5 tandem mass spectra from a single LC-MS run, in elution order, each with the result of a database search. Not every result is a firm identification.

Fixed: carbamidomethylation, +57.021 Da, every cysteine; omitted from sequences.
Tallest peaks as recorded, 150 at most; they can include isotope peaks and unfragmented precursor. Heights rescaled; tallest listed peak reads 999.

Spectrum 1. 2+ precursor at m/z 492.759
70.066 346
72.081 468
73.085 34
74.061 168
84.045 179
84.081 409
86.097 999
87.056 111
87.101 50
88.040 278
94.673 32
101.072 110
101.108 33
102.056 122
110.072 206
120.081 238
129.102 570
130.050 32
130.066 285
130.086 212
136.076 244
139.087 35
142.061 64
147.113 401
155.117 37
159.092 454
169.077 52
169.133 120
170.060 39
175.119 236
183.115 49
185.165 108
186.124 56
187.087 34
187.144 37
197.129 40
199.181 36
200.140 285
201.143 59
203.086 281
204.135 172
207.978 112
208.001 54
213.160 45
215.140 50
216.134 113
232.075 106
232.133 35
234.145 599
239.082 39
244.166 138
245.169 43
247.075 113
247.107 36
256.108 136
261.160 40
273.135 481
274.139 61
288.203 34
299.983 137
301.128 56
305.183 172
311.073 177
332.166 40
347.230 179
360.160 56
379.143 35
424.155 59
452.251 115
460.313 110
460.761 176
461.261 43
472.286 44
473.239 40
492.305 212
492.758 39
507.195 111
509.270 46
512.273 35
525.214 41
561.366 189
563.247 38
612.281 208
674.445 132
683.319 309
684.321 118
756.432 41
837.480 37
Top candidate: M(+15.99)M(+31.99)LTLISK, 90%
Modified residues: oxidation on M1 and dioxidation on M2
Theoretical neutral mass: 983.5031 Da
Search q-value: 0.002
Source protein: Sperm-associated antigen 1 (SPAG1, Q07617)
Neutral mass: 983.503 Da
What each peak is:
* 74.06 = T immonium
* 84.08 = K-NH3 immonium
* 86.10 = L/I immonium
* 87.10 = L/I immonium isotope
* 101.11 = K immonium
* 129.10 = y(1)-H2O
* 130.09 = y(1)-NH3
* 147.11 = y(1)
* 216.13 = y(2)-H2O
* 234.15 = y(2)
* 247.08 = b(2)-CH4SO
* 311.07 = b(2)
* 347.23 = y(3)
* 360.16 = b(3)-CH4SO
* 424.16 = b(3)
* 460.31 = y(4)
* 460.76 = parent-CH4SO++
* 461.26 = parent-CH4SO++ isotope
* 492.76 = parent++
* 507.20 = b(4)-H2O
* 525.21 = b(4)
* 561.37 = y(5)
* 674.45 = y(6)
* 837.48 = y(7)

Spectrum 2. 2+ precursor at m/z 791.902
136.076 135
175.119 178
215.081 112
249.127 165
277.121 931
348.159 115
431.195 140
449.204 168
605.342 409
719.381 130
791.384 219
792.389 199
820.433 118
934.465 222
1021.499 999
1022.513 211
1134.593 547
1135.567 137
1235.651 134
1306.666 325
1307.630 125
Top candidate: LM(+31.99)ATLSNTNPSFVR, 90%
Modified residues: dioxidation on M2
Theoretical neutral mass: 1581.7821 Da
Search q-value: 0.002
Source protein: Myosin-14 (MYH14, Q7Z406)
Neutral mass: 1581.789 Da
What each peak is:
* 175.12 = y(1)
* 249.13 = a(2)
* 277.12 = b(2)
* 348.16 = b(3)
* 431.20 = b(4)-H2O
* 449.20 = b(4)
* 605.34 = y(5)
* 719.38 = y(6)
* 820.43 = y(7)
* 934.47 = y(8)
* 1021.50 = y(9)
* 1134.59 = y(10)
* 1235.65 = y(11)
* 1306.67 = y(12)

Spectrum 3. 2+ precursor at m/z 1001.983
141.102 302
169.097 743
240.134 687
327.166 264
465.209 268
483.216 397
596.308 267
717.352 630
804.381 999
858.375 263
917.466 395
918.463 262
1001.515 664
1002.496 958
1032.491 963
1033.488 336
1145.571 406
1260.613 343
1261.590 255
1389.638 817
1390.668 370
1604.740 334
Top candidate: (+26.02)-AAASSSLEDLDLSGEEVQR, 90%
Modified residues: an acetaldehyde adduct on the N-terminus
Theoretical neutral mass: 2001.9491 Da
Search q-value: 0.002
Source protein: Protein kintoun (DNAAF2, Q9NVR5)
Neutral mass: 2001.951 Da
What each peak is:
* 141.10 = a(2)
* 169.10 = b(2)
* 240.13 = b(3)
* 327.17 = b(4)
* 483.22 = b(6)-H2O
* 596.31 = b(7)-H2O
* 717.35 = y(6)
* 804.38 = y(7)
* 858.38 = b(9)
* 917.47 = y(8)
* 918.46 = y(8) isotope
* 1032.49 = y(9)
* 1033.49 = y(9) isotope
* 1145.57 = y(10)
* 1260.61 = y(11)
* 1389.64 = y(12)

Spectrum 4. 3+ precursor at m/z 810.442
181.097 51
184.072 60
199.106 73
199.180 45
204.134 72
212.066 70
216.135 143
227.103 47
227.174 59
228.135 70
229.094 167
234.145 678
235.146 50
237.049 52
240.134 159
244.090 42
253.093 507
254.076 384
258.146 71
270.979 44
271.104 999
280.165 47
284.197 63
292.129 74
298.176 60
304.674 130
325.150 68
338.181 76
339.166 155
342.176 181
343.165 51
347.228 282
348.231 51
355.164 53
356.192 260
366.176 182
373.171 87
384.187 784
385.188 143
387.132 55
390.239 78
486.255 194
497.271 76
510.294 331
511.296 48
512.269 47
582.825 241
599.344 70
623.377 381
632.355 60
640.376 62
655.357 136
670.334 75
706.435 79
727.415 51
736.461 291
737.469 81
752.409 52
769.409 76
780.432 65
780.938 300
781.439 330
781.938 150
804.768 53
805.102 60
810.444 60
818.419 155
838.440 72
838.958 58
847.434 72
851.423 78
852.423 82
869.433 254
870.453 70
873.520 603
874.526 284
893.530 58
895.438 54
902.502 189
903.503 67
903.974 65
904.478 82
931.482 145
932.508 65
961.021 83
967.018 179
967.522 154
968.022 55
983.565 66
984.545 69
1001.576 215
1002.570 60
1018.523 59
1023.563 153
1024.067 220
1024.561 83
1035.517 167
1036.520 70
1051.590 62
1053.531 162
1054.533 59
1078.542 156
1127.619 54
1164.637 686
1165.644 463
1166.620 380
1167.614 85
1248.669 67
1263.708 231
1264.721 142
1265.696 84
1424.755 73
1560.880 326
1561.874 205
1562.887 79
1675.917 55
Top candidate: (+42.01)-NNLIEKDPSLVYQHLLYLSK, 70% / something else, 30%
Neutral mass: 2428.304 Da
What each peak is:
* 199.18 = LI-CO internal
* 216.14 = y(2)-H2O
* 227.17 = LI internal
* 228.14 = NL internal
* 234.15 = y(2)
* 235.15 = y(2) isotope
* 240.13 = EK-H2O internal
* 253.09 = b(2)-H2O
* 254.08 = b(2)-NH3
* 258.15 = EK internal
* 271.10 = b(2)
* 280.17 = PSL-H2O internal
* 292.13 = YQ internal
* 298.18 = PSL internal
* 347.23 = y(3)
* 348.23 = y(3) isotope
* 355.16 = EKD-H2O internal
* 356.19 = a(3)
* 366.18 = b(3)-H2O
* 373.17 = EKD internal
* 384.19 = b(3)
* 385.19 = b(3) isotope
* 390.24 = LLY internal
* 486.26 = IEKD internal
* 497.27 = b(4)
* 510.29 = y(4)
* 511.30 = y(4) isotope
* 582.83 = y(9)++
* 623.38 = y(5)
* 632.36 = y(10)++
* 736.46 = y(6)
* 737.47 = y(6) isotope
* 780.94 = y(13)++
* 781.44 = y(13)++ isotope
* 781.94 = y(13)++ 2nd isotope
* 804.77 = parent-NH3+++
* 805.10 = parent-NH3+++ isotope
* 810.44 = parent+++
* 838.44 = y(14)++
* 847.43 = b(14)++
* 851.42 = b(7)-H2O
* 852.42 = b(7)-NH3
* 869.43 = b(7)
* 873.52 = y(7)
* 874.53 = y(7) isotope
* 902.50 = y(15)++
* 903.97 = b(15)++
* 904.48 = b(15)++ isotope
* 967.02 = y(16)++
* 967.52 = y(16)++ isotope
* 968.02 = y(16)++ 2nd isotope
* 983.57 = y(8)-H2O
* 984.55 = y(8)-NH3
* 1001.58 = y(8)
* 1023.56 = y(17)++
* 1024.07 = y(17)++ isotope
* 1024.56 = y(17)++ 2nd isotope
* 1035.52 = b(9)-H2O
* 1036.52 = b(9)-H2O isotope
* 1053.53 = b(9)
* 1054.53 = b(9) isotope
* 1164.64 = y(9)
* 1165.64 = y(9) isotope
* 1166.62 = b(10)
* 1167.61 = b(10) isotope
* 1248.67 = b(11)-NH3
* 1263.71 = y(10)
* 1264.72 = y(10) isotope
* 1265.70 = b(11)
* 1560.88 = y(13)
* 1561.87 = y(13) isotope
* 1562.89 = y(13) 2nd isotope
* 1675.92 = y(14)

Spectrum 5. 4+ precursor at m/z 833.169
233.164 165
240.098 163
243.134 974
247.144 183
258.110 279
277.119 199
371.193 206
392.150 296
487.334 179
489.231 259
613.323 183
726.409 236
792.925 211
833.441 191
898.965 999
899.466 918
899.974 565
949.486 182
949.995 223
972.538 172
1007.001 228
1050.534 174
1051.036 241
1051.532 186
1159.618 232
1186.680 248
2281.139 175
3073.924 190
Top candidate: ELIEQLFEDLSDTPN(+0.98)NHFTLEDIQALKR, 75% / ELIEQLFEDLSDTPNN(+0.98)HFTLEDIQALKR, 10%
Source protein: Sperm-associated antigen 1 (SPAG1, Q07617)
Neutral mass: 3328.647 Da
What each peak is (best match):
* 240.10 = EQ-H2O internal
* 243.13 = b(2)
* 258.11 = EQ internal
* 277.12 = FE internal
* 371.19 = IEQ internal
* 487.33 = y(4)
* 613.32 = b(5)
* 726.41 = b(6)
* 792.93 = y(13)++
* 898.97 = y(15)++
* 899.47 = y(15)++ isotope
* 899.97 = y(15)++ 2nd isotope
* 949.49 = y(16)++
* 950.00 = y(16)++ isotope
* 972.54 = y(8)
* 1007.00 = y(17)++
* 1050.53 = y(18)++
* 1051.04 = y(18)++ isotope
* 1051.53 = y(18)++ 2nd isotope
* 1186.68 = y(10)

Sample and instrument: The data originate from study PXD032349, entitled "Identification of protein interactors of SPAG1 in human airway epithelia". Sample organism: Homo sapiens. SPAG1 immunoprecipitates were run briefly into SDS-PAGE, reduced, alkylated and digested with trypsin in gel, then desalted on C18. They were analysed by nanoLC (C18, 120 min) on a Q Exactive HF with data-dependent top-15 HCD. The proteins were cleaved with trypsin. MS/MS on Q Exactive HF, fragmentation by HCD.